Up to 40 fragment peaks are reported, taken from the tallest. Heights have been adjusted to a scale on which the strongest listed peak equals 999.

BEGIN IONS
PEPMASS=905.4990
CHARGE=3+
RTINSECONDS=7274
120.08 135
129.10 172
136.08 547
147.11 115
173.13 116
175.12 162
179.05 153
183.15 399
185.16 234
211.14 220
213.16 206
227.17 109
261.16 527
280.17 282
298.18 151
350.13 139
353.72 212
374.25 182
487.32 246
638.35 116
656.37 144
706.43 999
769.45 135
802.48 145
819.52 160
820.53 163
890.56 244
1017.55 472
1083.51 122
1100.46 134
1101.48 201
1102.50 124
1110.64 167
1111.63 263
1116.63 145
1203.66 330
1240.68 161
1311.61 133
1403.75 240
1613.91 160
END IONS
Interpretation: VITSATTLQGEPISISVSQDTVLINK (prob. 90%)
PTMs: none; Share of listed intensity explained: 43%; Backbone bonds with an ion: 11 of 25; Organism: Mus musculus
Peak identities:
| m/z | ion |
|---|---|
| 147.11 | y(1) |
| 261.16 | y(2) |
| 374.25 | y(3) |
| 487.32 | y(4) |
| 802.48 | y(7) |
| 1017.55 | y(9) |
| 1116.63 | y(10) |
| 1203.66 | y(11) |
| 1403.75 | y(13) |
| 1613.91 | y(15) |
| 213.16 | b(2) |
| 129.10 | y(1)-H2O |
| 656.37 | b(7)-H2O |
| 769.45 | b(8)-H2O |
| 185.16 | a(2) |
| 280.17 | PIS-H2O internal |
| 298.18 | PIS internal |

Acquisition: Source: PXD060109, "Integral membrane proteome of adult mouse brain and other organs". Species: Mus musculus. The sample: genotype: wild type; material: spleen; extract: integral membrane fraction (carbonate-extracted); time: adult. Digestion protease: trypsin.